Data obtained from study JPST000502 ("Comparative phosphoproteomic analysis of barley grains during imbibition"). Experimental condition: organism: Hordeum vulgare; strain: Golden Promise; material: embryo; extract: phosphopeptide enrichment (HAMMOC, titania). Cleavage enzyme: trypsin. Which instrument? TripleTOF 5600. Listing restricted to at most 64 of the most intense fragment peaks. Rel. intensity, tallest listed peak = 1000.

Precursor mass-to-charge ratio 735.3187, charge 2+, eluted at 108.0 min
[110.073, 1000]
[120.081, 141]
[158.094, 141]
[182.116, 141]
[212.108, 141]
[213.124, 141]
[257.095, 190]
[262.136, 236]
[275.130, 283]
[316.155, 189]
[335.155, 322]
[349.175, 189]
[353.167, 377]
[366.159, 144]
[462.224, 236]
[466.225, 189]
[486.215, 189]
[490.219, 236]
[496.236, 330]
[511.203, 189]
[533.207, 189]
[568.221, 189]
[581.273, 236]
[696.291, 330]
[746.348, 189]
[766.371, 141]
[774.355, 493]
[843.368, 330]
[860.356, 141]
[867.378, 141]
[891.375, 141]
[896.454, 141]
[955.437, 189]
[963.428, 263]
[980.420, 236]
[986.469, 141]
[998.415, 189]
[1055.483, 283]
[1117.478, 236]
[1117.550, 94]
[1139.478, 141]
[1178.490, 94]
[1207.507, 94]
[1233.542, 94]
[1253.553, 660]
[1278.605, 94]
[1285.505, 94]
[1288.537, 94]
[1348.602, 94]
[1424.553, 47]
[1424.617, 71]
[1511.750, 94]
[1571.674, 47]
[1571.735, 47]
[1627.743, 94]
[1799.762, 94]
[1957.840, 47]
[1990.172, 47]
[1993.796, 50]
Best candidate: SQHHHFPCFSDK
Conf.: 90%
Mods: none | Molecular formula: C65H88N20O18S | Monoisotopic mass: 1468.6306 Da | Error: -5.3 ppm | Cleavages seen: 7 of 11 | Precursor neutral mass: 1468.623 Da | Order not fixed by the main ion series: S1-H3, P7-C8, D11-K12
Assignments: 262.136 y2, 349.175 y3, 496.236 y4, 696.291 y6, 843.368 y7, 980.420 y8, 1117.478 y9, 490.219 b4, 774.355 b6, 110.073 imm. H, 120.081 imm. F